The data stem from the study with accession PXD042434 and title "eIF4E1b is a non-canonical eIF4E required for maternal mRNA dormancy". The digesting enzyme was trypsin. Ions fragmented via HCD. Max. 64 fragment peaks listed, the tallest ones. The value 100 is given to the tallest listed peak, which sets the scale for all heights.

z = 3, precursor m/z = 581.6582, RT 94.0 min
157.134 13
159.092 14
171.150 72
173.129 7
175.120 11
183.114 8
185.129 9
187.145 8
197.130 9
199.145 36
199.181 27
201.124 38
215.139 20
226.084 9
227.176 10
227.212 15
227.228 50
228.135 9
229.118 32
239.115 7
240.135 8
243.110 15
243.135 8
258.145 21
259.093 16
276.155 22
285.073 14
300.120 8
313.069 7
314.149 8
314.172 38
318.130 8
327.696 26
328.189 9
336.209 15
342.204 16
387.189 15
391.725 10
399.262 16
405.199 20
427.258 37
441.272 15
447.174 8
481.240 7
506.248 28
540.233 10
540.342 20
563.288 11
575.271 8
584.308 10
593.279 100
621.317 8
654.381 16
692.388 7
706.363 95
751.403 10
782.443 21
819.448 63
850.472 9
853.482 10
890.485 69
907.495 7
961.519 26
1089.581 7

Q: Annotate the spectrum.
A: 276.155 -> y2 +EK, 405.199 -> y3 +E, 506.248 -> y4 +T, 593.279 -> y5 +S, 706.363 -> y6 +I, 819.448 -> y7 +L, 890.485 -> y8 +A, 961.519 -> y9 +A, 1089.581 -> y10 +Q, 199.145 -> b2 +VV, 314.172 -> b3 +D, 427.258 -> b4 +L, 540.342 -> b5 +L, 654.381 -> b6 +N, 782.443 -> b7 +Q, 853.482 -> b8 +A, 258.145 -> y2-H2O, 387.189 -> y3-H2O, 575.271 -> y5-H2O, 907.495 -> b9-NH3, 171.150 -> a2, 399.262 -> a4, 157.134 -> AL-CO internal, 173.129 -> IS-CO internal, 183.114 -> IS-H2O internal, 185.129 -> AL internal, 199.181 -> LL-CO internal, 201.124 -> IS internal, 227.176 -> LL internal, 228.135 -> LN internal, 229.118 -> DL internal, 243.110 -> NQ internal, 259.093 -> EE internal, 300.120 -> STE-H2O internal, 314.149 -> NQA internal, 318.130 -> STE internal, 328.189 -> VDL internal, 342.204 -> DLL internal, 441.272 -> VDLL internal, 447.174 -> STEE internal

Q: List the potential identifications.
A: VVDLLNQAALISTEEK [99%]

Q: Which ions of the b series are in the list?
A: b2, b3, b4, b5, b6, b7 and b8.

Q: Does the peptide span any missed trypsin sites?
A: Missed cleavages: none.

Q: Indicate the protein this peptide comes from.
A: Symplekin (sympk, A0A0R4I9D6), residues 31 to 46.

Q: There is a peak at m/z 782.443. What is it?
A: The signal at m/z 782.443 corresponds to b7, namely the first 7 residues (VVDLLNQ), charge 1+.